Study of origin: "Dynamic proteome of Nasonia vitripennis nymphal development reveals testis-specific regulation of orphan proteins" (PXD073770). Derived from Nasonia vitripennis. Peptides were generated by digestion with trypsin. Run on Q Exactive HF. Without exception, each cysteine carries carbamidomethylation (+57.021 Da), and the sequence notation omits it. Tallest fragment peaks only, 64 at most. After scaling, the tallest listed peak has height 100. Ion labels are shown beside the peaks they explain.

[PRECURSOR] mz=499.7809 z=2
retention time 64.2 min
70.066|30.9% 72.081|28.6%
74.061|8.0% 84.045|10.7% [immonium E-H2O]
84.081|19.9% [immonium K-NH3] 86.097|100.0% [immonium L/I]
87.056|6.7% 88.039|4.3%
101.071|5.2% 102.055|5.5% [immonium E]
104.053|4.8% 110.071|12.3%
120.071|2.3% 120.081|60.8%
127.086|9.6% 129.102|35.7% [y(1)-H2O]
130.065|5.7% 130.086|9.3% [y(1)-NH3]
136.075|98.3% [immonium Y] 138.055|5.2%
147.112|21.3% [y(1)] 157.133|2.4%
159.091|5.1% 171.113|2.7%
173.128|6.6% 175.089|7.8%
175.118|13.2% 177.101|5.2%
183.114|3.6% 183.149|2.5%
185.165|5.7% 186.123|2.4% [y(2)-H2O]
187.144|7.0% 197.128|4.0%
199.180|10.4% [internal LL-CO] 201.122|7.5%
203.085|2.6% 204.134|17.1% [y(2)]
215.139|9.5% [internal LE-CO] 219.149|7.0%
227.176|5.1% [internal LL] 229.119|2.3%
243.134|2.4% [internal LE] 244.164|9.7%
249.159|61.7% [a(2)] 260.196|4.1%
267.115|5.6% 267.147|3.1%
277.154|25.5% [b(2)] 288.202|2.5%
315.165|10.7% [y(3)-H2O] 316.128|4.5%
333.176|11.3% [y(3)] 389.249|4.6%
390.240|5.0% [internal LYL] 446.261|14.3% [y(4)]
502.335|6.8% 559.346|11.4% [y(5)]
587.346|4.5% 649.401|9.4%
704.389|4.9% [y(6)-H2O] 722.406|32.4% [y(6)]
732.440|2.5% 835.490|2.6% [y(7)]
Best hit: YLYLLEGK 99%
Modifications: none; Formula: C49H75N9O13; Error: -1.2 ppm; Intensity explained: 62%; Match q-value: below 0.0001; Taxon: Nasonia vitripennis